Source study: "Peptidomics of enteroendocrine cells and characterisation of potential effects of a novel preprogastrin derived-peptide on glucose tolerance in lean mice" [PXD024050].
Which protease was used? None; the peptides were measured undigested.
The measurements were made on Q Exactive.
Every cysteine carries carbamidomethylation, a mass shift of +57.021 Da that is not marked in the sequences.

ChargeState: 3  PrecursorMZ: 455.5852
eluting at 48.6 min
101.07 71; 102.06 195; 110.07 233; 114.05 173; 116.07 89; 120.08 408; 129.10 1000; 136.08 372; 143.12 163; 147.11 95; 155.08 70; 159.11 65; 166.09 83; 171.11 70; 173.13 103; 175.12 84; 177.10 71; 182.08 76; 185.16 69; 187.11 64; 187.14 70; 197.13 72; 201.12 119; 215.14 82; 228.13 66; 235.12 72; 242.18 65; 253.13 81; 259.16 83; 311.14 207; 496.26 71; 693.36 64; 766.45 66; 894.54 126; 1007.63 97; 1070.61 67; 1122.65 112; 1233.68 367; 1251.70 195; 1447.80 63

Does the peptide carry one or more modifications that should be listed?
Yes, it carries acetylation on the N-terminus.

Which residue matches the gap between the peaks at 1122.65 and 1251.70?
That is a gap of 129.05, so it matches glutamate (E) (residue mass 129.04).

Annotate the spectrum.
182.08 is y1 +Y, 766.45 is y6, 894.54 is y7 +K, 1007.63 is y8 +I, 1122.65 is y9 +D, 1251.70 is y10 +E, 114.05 is b1 +[Acetyl]-A, 1233.68 is y10-H2O, 102.06 is immonium E, 136.08 is immonium Y

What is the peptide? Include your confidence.
[Acetyl]-AEDIKTKIKNY
P(correct): 99%
Could also be: none close

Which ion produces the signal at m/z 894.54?
The ion at m/z 894.54 is y7, corresponding to the last 7 residues (KTKIKNY), charge 1+.